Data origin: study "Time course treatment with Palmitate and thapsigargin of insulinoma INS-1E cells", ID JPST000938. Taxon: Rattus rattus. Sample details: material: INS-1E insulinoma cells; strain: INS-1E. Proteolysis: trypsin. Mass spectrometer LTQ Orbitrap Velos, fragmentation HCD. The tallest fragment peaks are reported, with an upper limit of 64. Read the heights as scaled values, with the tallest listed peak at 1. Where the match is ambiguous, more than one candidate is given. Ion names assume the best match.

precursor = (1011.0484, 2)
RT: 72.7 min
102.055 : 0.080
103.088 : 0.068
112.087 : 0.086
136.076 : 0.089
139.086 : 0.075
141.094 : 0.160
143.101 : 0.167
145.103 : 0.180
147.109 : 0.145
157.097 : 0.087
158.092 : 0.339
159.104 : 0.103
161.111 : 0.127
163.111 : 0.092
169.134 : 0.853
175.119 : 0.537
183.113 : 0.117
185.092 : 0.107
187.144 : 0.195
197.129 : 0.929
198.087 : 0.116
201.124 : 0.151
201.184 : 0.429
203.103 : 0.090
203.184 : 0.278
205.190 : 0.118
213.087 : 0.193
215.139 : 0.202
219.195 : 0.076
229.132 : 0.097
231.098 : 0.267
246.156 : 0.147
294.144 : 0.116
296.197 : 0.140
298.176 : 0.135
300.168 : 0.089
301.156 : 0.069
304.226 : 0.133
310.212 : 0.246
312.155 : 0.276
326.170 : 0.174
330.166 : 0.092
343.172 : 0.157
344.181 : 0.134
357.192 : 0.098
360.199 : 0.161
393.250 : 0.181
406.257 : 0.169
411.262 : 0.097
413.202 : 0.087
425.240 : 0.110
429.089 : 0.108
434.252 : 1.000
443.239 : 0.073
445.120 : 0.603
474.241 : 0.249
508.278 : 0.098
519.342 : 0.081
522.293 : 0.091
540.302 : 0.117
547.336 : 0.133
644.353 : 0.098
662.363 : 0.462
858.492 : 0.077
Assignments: b1 = 434.252 | y1 = 175.119 | b3 = 662.363 | y1-NH3 = 158.092 | DPV internal = 312.155 | PVL internal = 310.212 | LDP internal = 326.170 | a1 = 406.257 | y3 = 360.199 | y3-NH3 = 343.172 | y2 = 246.156 | LTE internal = 344.181 | b2 = 547.336 | PVLTE internal = 540.302 | LDPV internal = 425.240 | b3-H2O = 644.353 | PVLT internal = 411.262 | y2-NH3 = 229.132 | TEV internal = 330.166 | imm R-NH3 = 112.087 | a2 = 519.342 | imm E = 102.055 | b5 = 858.492 | y4-CH4SO = 443.239
Matches:
* (itraq8)-ELDPVLTEVTLM(ox)NAR (prob. 0.99)
Modifications: an iTRAQ 8-plex tag on the N-terminus and oxidation on M12
Calculated mass: 2020.0817 Da
Matched intensity: 39%
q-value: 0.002
Neutral mass: 2020.082 Da
Residues whose order the peaks leave open: P4-V5, L6-M12